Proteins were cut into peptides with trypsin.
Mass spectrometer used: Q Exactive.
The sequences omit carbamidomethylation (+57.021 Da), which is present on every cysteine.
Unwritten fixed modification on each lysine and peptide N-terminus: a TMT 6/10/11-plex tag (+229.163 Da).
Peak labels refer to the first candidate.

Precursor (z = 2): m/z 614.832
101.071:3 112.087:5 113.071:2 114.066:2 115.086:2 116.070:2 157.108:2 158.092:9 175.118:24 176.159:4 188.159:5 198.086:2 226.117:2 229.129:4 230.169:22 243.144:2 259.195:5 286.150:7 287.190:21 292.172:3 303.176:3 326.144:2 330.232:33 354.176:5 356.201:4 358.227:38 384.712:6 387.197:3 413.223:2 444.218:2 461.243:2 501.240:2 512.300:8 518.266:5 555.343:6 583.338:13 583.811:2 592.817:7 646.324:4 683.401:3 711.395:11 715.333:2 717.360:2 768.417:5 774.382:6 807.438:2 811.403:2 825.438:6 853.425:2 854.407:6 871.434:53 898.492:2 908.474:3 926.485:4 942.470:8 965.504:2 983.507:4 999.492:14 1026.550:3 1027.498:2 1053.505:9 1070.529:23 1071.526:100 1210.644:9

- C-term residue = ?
  Arginine, written R.

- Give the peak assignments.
  175.118 -> y1, 303.176 -> y3, 461.243 -> y5, 518.266 -> y6, 646.324 -> y7, 717.360 -> y8, 774.382 -> y9, 871.434 -> y10, 942.470 -> y11, 287.190 -> b1, 358.227 -> b2, 512.300 -> b4, 583.338 -> b5, 711.395 -> b6, 768.417 -> b7, 825.438 -> b8, 926.485 -> b9, 983.507 -> b10, 157.108 -> y1-18, 158.092 -> y1-17, 229.129 -> y2-17, 286.150 -> y3-17, 387.197 -> y4-17, 444.218 -> y5-17, 501.240 -> y6-17, 853.425 -> y10-18, 854.407 -> y10-17, 908.474 -> b9-18, 965.504 -> b10-18, 259.195 -> a1, 330.232 -> a2, 555.343 -> a5, 683.401 -> a6, 898.492 -> a9, 226.117 -> int(APG), 354.176 -> int(PGAQ), 101.071 -> imm. Q, 112.087 -> imm. R-17, 230.169 -> whole tag

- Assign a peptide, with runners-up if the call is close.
  1) GAPGAQGGTGAR, probability 99%

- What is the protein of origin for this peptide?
  Short-chain collagen C4-like (NEMVEDRAFT_v1g145169, A7T444), residues 5 to 16.

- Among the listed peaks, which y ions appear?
  y1, y3, y5, y6, y7, y8, y9, y10 and y11.